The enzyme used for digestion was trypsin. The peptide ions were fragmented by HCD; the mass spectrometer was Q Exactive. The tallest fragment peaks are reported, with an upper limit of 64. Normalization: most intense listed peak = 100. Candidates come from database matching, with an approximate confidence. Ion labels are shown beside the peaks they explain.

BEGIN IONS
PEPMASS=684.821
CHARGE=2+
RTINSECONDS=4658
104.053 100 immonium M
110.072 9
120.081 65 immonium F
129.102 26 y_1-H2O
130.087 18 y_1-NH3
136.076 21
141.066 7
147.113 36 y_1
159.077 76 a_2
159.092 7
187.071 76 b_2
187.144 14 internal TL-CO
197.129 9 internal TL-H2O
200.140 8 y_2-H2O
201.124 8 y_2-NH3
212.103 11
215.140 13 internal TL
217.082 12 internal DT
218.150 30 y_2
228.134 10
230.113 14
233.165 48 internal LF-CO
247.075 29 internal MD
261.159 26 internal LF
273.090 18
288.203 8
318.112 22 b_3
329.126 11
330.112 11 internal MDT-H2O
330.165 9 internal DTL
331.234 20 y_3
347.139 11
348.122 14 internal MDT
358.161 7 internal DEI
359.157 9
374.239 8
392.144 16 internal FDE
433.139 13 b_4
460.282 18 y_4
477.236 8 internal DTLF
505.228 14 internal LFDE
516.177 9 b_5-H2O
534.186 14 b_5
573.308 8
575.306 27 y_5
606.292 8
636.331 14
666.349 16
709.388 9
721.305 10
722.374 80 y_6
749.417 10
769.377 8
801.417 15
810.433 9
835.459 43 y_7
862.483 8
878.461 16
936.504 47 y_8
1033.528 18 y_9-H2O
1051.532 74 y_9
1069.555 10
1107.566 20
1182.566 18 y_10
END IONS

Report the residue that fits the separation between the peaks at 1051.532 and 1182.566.
The distance between the peaks is 131.034, which fits the residue mass of methionine (M), 131.040.

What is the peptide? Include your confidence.
DAMDTLFDEIAK
Conf.: 0.99

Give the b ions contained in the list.
b2, b3, b4 and b5.

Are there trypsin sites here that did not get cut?
No missed sites.